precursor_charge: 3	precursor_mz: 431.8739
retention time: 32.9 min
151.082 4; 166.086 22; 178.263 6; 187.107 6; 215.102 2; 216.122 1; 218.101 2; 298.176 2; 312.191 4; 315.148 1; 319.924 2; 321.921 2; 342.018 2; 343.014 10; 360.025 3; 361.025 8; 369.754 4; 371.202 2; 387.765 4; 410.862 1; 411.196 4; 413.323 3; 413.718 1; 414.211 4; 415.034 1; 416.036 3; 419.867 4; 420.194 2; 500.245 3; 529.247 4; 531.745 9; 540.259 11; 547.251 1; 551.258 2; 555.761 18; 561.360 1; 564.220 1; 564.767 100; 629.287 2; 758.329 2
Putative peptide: DVREEGKENAF, probability 99%
Molecular formula: C54H84N16O21; Theoretical neutral mass: 1292.5997 Da; Mass error: +0.1 ppm; Explained intensity: 69%; Protein's organism: Homo sapiens; Observed mass: 1292.600 Da; Stretches of unproven order: D1-V2, G6-N9
Explained peaks:
| m/z | ion |
|---|---|
| 166.086 | y1+ |
| 187.107 | a2+ |
| 215.102 | b2+ |
| 315.148 | b5++ |
| 371.202 | b3+ |
| 500.245 | b4+ |
| 529.247 | b9++ |
| 531.745 | y9-NH3++ |
| 540.259 | y9++ |
| 555.761 | b10-H2O++ |
| 564.767 | b10++ |
| 629.287 | b5+ |

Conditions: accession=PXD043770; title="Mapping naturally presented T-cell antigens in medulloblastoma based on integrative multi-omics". The sample derives from Homo sapiens. The sample: material: brain tumor tissue; clinical group: medulloblastoma; extract: HLA class I immunoprecipitation (W6/32). The spectra come from peptides that were not subjected to protease digestion. Acquired on Orbitrap Fusion Lumos with CID.